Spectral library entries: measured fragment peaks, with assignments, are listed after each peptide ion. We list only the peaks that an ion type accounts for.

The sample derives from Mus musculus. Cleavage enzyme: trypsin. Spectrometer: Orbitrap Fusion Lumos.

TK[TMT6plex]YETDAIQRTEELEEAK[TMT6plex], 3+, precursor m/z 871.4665
230.170/91 <cleaved tag>
376.276/33 <y1>
447.313/37 <y2>
459.313/32 <b2>
519.769/6 <b7^2>
576.355/29 <y3>
622.377/11 <b3>
667.361/6 <y9^2>
705.398/20 <y4>
718.392/8 <b10^2>
731.391/6 <y10^2>
751.418/18 <b4>
818.482/24 <y5>
823.451/84 <y12^2>
823.953/100 <y12^2+i>
833.435/13 <b12^2>
865.463/8 <parent-H2O^3>
865.797/54 <parent-NH3^3>
897.958/11 <b13^2>
898.459/17 <b13^2+i>
929.514/6 <y6-H2O>
931.488/18 <y14^2>
931.990/23 <y14^2+i>
947.524/20 <y6>
949.481/6 <b6-H2O>
967.493/61 <b6>
996.011/11 <y15^2>
996.511/25 <y15^2+i>
1019.021/10 <b15^2>
1019.521/21 <b15^2+i>
1038.530/13 <b7>
1076.567/10 <y7>
1077.546/18 <y16^2>
1078.043/45 <y16^2+i>
1083.542/10 <b16^2>
1119.062/6 <b17^2>
1119.561/10 <b17^2+i>
1151.615/10 <b8>
1177.614/13 <y8>
Assignment confidence: high, 99%

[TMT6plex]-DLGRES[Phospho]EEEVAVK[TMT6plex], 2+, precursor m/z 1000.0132
230.170/11 <cleaved tag>
345.197/3 <b1>
376.275/11 <y1>
458.281/1 <b2>
475.344/3 <y2>
546.381/5 <y3>
645.450/2 <y4>
671.404/2 <b4>
774.494/1 <y5>
778.928/18 <y12-H3PO4^2>
800.445/2 <b5>
827.923/4 <y12^2>
869.469/3 <b6-H3PO4>
885.523/1 <y6-H2O>
903.536/2 <y6>
951.023/100 <parent-H3PO4^2>
1032.573/2 <y7>
1101.596/2 <y8-H3PO4>
1256.596/2 <b9-H3PO4>
1355.659/1 <b10-H3PO4>
1426.701/1 <b11-H3PO4>
Assignment confidence: high, 99%